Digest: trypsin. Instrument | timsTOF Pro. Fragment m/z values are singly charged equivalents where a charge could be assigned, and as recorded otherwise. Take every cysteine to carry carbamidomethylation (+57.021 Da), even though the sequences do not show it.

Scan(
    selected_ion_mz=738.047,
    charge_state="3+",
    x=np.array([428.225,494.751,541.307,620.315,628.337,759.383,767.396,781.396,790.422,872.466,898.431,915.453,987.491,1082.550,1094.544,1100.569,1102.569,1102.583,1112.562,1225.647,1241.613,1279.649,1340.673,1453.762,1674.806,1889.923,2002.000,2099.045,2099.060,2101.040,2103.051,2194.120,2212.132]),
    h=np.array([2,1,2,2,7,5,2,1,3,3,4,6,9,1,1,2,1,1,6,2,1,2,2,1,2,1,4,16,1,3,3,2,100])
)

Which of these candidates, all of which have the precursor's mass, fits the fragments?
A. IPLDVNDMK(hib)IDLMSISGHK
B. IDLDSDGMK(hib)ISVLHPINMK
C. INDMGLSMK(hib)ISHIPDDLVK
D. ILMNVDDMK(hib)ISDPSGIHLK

A - IPLDVNDMK(hib)IDLMSISGHK. Compare the matched b and y ions: 16 for A, 1 for B, 1 for C and 1 for D.

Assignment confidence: 0.85
Fragment ions:
- 428.225: y_4
- 541.307: y_5
- 628.337: y_6
- 759.383: y_7
- 872.466: y_8
- 987.491: y_9
- 1100.569: y_10
- 1674.806: y_14
- 2002.000: y_17
- 2099.045: y_18
- 767.396: b_7
- 898.431: b_8
- 1112.562: b_9
- 1225.647: b_10
- 1340.673: b_11
- 1453.762: b_12
- 1082.550: y_10-H2O
- 1094.544: b_9-H2O
- 2212.132: precursor